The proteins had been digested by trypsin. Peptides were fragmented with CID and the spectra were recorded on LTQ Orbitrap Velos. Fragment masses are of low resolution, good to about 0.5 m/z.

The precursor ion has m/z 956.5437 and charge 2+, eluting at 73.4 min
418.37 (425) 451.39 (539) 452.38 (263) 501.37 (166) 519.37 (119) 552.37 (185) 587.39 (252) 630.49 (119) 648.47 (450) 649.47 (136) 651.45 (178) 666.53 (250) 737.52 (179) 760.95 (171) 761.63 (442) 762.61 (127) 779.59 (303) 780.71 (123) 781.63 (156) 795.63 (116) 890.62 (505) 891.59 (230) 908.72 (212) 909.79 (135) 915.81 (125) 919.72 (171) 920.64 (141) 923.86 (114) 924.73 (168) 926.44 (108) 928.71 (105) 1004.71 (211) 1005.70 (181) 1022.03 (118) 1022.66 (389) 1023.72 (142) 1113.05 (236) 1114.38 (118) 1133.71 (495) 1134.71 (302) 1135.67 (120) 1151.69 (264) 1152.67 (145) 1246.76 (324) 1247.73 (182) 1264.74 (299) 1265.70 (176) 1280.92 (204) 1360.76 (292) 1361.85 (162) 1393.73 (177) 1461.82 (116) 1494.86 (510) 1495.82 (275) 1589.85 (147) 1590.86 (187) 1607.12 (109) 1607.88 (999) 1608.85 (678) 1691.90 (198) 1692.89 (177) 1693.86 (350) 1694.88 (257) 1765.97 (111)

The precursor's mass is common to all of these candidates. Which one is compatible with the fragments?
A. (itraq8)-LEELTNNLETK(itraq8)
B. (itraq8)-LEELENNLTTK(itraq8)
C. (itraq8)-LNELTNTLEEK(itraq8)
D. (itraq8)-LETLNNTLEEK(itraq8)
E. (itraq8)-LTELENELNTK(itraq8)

Selected: E, (itraq8)-LTELENELNTK(itraq8). Looking at matched b and y ions, we get 10 for A, 6 for B, 6 for C, 10 for D and 20 for E.

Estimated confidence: high, 99%
Assigned peaks: 418.37 = b1, 451.39 = y1, 501.37 = b2-H2O, 519.37 = b2, 552.37 = y2, 630.49 = b3-H2O, 648.47 = b3, 666.53 = y3, 761.63 = b4, 762.61 = b4 iso1, 779.59 = y4, 780.71 = y4 iso1, 890.62 = b5, 908.72 = y5, 909.79 = y5 iso1, 1004.71 = b6, 1022.66 = y6, 1023.72 = y6 iso1, 1133.71 = b7, 1134.71 = b7 iso1, 1151.69 = y7, 1152.67 = y7 iso1, 1246.76 = b8, 1264.74 = y8, 1265.70 = y8 iso1, 1360.76 = b9, 1361.85 = b9 iso1, 1393.73 = y9, 1461.82 = b10, 1494.86 = y10, 1495.82 = y10 iso1